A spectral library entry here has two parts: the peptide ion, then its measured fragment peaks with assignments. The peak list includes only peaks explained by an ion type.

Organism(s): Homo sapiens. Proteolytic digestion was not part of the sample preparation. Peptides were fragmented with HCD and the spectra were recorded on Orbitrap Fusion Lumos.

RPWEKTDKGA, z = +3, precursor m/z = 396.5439
147.076:36% (y2)
159.092:35% (immonium W)
211.618:32% (b3-H2O++)
237.134:13% (b2-NH3)
244.129:24% (internal-DK)
254.161:98% (b2)
256.145:15% (internal-PW-CO)
275.171:54% (y3)
284.137:9% (internal-PW)
301.661:13% (y6-NH3++)
310.174:19% (y6++)
390.198:30% (y4)
390.539:34% (parent-H2O+++)
402.199:22% (internal-TDKG)
412.248:12% (a3)
422.230:33% (b3-H2O)
440.242:75% (b3)
457.230:19% (b7++)
473.236:20% (y5-H2O)
473.271:14% (internal-KTDK)
491.246:79% (y5)
521.275:19% (b8++)
540.783:13% (b9-H2O++)
541.288:84% (a4)
569.284:100% (b4)
602.315:11% (y6-NH3)
619.341:26% (y6)
697.374:33% (b5)
748.385:13% (y7)
913.451:28% (b7)
Confidence: 0.99

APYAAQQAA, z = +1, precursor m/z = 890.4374
136.076:21% (immonium Y)
141.102:25% (a2)
143.082:22% (y2-H2O)
169.097:22% (b2)
271.140:24% (y3-H2O)
289.151:11% (y3)
328.161:22% (internal-AQQ)
332.160:100% (b3)
375.203:31% (a4)
399.198:38% (y4-H2O)
403.197:80% (b4)
446.241:39% (a5)
474.234:43% (b5)
531.256:30% (internal-PYAAQ)
602.294:44% (b6)
659.315:21% (internal-PYAAQQ)
730.352:35% (b7)
819.401:18% (y8)
872.418:16% (parent-H2O)
Confidence: 0.99

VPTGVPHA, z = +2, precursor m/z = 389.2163
110.071:14% (immonium H)
169.134:11% (a2)
171.113:14% (internal-PT-CO)
181.097:2% (internal-PT-H2O)
197.128:8% (b2)
199.108:10% (internal-PT)
207.124:6% (internal-PH-CO)
227.114:11% (y2)
235.119:23% (internal-PH)
256.129:3% (internal-PTG)
306.156:11% (y3-H2O)
324.166:100% (y3)
327.203:5% (a4)
330.677:4% (y7-H2O++)
339.682:73% (y7++)
355.197:9% (b4)
423.236:2% (y4)
452.250:10% (internal-PTGVP)
480.257:20% (y5)
563.294:4% (y6-H2O)
581.304:44% (y6)
678.357:9% (y7)
Confidence: 0.99

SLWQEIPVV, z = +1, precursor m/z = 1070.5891
159.092:64% (immonium W)
173.128:14% (a2)
201.123:22% (b2)
314.207:37% (y3)
353.182:18% (internal-QEI-H2O)
371.191:26% (internal-QEI)
387.202:22% (b3)
444.187:88% (internal-WQE)
515.262:36% (b4)
557.272:17% (internal-LWQE)
616.309:18% (a5)
626.292:23% (b5-H2O)
644.305:100% (b5)
757.389:17% (b6)
Confidence: 0.98

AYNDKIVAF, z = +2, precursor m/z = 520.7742
120.081:50% (immonium F)
136.076:79% (immonium Y)
166.086:90% (y1)
171.113:8% (internal-VA)
207.113:100% (a2)
235.107:18% (b2)
237.123:41% (y2)
358.172:12% (internal-NDK)
471.257:28% (internal-NDKI)
592.272:13% (b5)
687.348:12% (b6-H2O)
692.392:10% (y6)
705.357:38% (b6)
804.425:46% (b7)
806.440:31% (y7)
875.462:22% (b8)
Confidence: 0.99